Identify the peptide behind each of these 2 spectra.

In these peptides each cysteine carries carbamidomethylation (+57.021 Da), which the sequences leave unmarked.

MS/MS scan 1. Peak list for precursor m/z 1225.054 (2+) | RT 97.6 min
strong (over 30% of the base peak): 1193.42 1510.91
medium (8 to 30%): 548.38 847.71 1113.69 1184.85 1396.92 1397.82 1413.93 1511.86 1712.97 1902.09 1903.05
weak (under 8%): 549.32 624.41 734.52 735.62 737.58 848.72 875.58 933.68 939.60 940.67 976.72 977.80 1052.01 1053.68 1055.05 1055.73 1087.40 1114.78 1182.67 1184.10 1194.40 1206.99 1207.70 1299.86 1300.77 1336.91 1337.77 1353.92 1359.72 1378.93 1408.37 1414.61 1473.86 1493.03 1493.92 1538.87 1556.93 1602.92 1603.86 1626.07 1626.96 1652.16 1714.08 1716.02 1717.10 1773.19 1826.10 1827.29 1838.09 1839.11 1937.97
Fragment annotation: 548.38 (y4), 734.52 (y6 +GE), 847.71 (y7 +L), 976.72 (y8 +E), 1113.69 (y9 +H), 1299.86 (y11 +GE), 1396.92 (y12 +P), 1510.91 (y13 +N), 1626.07 (y14 +D), 1712.97 (y15 +S), 1826.10 (y16 +I), 1087.40 (y19(2+) +AM[+15.9949]E), 624.41 (b5), 737.58 (b6 +I), 939.60 (b8 +SD), 1053.68 (b9 +N), 1207.70 (b11 +PG), 1336.91 (b12 +E), 1473.86 (b13 +H), 1602.92 (b14 +E), 1716.02 (b15 +L), 1902.09 (b17 +GE), 1378.93 (y12-18), 1493.03 (y13-18), 1493.92 (y13-17), 1937.97 (y17-17), 549.32 (y4 iso1), 735.62 (y6 iso1), 848.72 (y7 iso1), 977.80 (y8 iso1), 1114.78 (y9 iso1), 1300.77 (y11 iso1), 1337.77 (b12 iso1), 1397.82 (y12 iso1), 1511.86 (y13 iso1), 1603.86 (b14 iso1), 1626.96 (y14 iso1), 1714.08 (y15 iso1), 1717.10 (b15 iso1), 1827.29 (y16 iso1), 1903.05 (b17 iso1)
Best hit: IYAM[+15.9949]EISDNPGEHELGEPEFR
Confidence in the match: 99%
Modified residues: oxidation on M4
Molecular formula: C106H157N27O38S
Cleavages seen: 13 of 20
Protein: Adipocyte enhancer-binding protein 1 (AEBP1, Q8IUX7)

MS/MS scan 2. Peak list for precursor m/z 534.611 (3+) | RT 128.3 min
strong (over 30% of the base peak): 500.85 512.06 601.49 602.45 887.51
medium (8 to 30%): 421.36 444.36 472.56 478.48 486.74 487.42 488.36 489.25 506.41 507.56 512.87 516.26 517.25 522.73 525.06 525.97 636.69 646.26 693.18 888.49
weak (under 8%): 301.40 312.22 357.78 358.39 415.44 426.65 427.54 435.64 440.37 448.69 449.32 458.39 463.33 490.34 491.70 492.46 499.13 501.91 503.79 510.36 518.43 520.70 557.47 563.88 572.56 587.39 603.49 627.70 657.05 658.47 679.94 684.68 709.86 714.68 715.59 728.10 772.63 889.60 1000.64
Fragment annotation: 488.36 (y4), 601.49 (y5 +L), 714.68 (y6 +I), 415.44 (y7(2+) +D), 472.56 (y8(2+) +N), 572.56 (y10(2+) +EA), 636.69 (y11(2+) +Q), 693.18 (y12(2+) +L), 458.39 (b4), 587.39 (b5 +E), 658.47 (b6 +A), 772.63 (b7 +N), 887.51 (b8 +D), 444.36 (b8(2+)), 1000.64 (b9 +I), 500.85 (b9(2+)), 312.22 (b3-18), 440.37 (b4-18), 602.45 (y5 iso1), 715.59 (y6 iso1), 888.49 (b8 iso1)
Best hit: DTLQEANDILNNLK at M+1
Confidence in the match: 90%
Other candidates: IEHSTFDGLDRRR, probability 5%
Modified residues: none
Molecular formula: C67H113N19O26
Cleavages seen: 9 of 13

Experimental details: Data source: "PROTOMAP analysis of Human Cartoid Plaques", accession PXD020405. Sample source (organism): Homo sapiens. The study compares the proteome of ruptured (ulcerated) regions of human carotid atherosclerotic plaques with stable plaque tissue from the same specimens, using the PROTOMAP approach. Recorded for this sample: material: carotid atherosclerotic plaque tissue; clinical group: carotid atherosclerosis; method: SDS-PAGE in-gel tryptic digest, label-free LC-MS/MS; fraction: gel band 2. Digest: trypsin. Dissociation method: CID. Low-resolution MS/MS; allow 0.5 m/z on fragment masses.